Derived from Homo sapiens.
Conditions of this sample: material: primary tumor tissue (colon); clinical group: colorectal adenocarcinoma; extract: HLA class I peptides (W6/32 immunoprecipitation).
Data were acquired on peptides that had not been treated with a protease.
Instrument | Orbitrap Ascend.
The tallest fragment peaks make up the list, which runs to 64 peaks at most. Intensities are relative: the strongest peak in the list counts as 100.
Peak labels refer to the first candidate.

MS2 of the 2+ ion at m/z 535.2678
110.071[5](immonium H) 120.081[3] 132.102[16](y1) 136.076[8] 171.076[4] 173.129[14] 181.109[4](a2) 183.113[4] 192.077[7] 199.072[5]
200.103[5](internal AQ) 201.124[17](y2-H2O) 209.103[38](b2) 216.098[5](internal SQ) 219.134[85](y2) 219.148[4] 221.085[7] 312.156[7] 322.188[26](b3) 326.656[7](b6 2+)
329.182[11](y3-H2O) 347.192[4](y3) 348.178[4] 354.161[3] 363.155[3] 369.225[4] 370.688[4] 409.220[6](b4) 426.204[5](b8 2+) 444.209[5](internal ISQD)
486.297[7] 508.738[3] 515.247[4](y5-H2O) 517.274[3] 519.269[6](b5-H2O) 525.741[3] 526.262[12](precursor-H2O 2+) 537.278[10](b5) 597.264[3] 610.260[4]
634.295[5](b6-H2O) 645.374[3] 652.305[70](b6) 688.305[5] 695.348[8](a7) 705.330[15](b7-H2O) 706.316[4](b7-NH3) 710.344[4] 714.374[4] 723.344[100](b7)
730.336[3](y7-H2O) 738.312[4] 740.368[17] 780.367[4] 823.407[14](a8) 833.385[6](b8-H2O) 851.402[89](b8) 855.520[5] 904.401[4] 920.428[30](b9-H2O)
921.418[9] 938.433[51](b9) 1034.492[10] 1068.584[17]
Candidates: {"AHISQDAQSL": "very strong, 99%"}
Modifications: none
Molecular formula: C44H72N14O17
Calculated mass: 1068.5200 Da
Explained intensity: 78%
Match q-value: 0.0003